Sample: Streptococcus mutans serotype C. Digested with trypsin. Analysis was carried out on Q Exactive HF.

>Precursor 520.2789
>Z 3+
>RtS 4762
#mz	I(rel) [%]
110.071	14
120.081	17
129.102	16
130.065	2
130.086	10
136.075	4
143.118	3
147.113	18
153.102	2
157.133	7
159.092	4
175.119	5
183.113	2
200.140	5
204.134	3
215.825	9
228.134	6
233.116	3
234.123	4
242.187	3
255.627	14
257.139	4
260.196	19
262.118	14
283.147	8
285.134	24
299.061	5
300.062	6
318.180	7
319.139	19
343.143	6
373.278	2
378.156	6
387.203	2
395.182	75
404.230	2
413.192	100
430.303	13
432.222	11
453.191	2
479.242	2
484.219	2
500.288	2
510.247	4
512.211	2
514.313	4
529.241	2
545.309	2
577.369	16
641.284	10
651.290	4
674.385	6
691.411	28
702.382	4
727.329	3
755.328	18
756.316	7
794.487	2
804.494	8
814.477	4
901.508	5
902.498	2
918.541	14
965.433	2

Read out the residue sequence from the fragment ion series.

The precursor sits at m/z 520.2789 with charge 3+, so the neutral mass is 1557.815 Da.

In the y series, reading runs from the C-terminus and begins at water plus a proton (19.018):
y1 147.113: +128.095 = K
y2 260.196: +113.083 = L/I
y3 373.278: +113.082 = L/I
y4 430.303: +57.025 = G
y5 577.369: +147.066 = F
y6 691.411: +114.042 = N
y7 804.494: +113.083 = L/I
y8 918.541: +114.047 = N
Step from the final y ion to the whole peptide (MH+): 640.28 = a gap, not read here

b series (read from the N-terminus; start 1.007, a proton):
b2 285.134: +284.127 = a gap consistent with F + H
b3 413.192: +128.058 = Q
b4 510.247: +97.055 = P
b5 641.284: +131.037 = M
b6 755.328: +114.044 = N

What the steps support is <gap 284.127>QPMNLNFGLLK; they leave the rest open. Read L as L or I.

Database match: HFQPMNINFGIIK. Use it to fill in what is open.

284.127 = HF (calculated 284.127)
Total: 1557.813 Da calculated, 1557.815 Da from the precursor.

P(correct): 99%
Identified fragments: y1 at 147.113 | y2 at 260.196 | y3 at 373.278 | y4 at 430.303 | y5 at 577.369 | y6 at 691.411 | y7 at 804.494 | y8 at 918.541 | b2 at 285.134 | b3 at 413.192 | b4 at 510.247 | b4++ at 255.627 | b5 at 641.284 | b6 at 755.328 | y1-H2O at 129.102 | y1-NH3 at 130.086 | y2-H2O at 242.187 | y6-NH3 at 674.385 | y8-NH3 at 901.508 | b3-H2O at 395.182 | b8-NH3 at 965.433 | a2 at 257.139 | a6 at 727.329 | int(NI-CO) at 200.140 | int(NI) at 228.134 | int(NF-CO) at 234.123 | int(NF) at 262.118 | int(FGI) at 318.180 | int(NFG) at 319.139 | int(PMN) at 343.143 | int(INFG) at 432.222 | H immonium at 110.071 | F immonium at 120.081